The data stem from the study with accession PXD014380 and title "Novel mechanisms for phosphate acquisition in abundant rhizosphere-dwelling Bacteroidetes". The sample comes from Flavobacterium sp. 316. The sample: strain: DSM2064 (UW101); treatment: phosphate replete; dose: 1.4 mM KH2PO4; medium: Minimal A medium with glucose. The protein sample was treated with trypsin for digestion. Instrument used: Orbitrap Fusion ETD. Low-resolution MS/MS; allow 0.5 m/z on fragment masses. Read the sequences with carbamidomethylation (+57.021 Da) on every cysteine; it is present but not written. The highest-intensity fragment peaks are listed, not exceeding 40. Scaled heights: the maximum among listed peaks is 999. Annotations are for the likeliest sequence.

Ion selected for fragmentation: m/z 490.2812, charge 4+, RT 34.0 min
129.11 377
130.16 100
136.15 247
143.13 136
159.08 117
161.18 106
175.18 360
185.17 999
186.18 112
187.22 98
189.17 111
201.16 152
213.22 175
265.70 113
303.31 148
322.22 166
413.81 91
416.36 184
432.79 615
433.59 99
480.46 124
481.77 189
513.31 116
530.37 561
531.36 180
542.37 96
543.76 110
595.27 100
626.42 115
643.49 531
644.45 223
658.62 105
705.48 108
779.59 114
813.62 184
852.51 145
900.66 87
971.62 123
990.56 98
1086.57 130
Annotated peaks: 175.18 y_1, 303.31 y_2, 416.36 y_3, 530.37 y_4, 265.70 y_4++, 643.49 y_5, 813.62 y_7, 900.66 y_8, 971.62 y_9, 1086.57 y_10, 543.76 y_10++, 779.59 y_14++, 213.22 b_2, 201.16 b_4++, 185.17 a_2, 322.22 y_5++ or b_6++, 626.42 b_6-NH3 or y_5-NH3, 658.62 y_12++ or b_13++, 531.36 y_4 isotope, 644.45 y_5 isotope
Possible peptides: {"LVSTNQTKDASGIINIKR": "99%"}
Modified residues: none
Formula: C83H148N26O28
Monoisotopic mass: 1957.0956 Da
Mass error: +0.0 ppm
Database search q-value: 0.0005
Observed mass: 1957.096 Da
Residues whose order the peaks leave open: L1-V2, S3-T4, N5-K8, G12-I13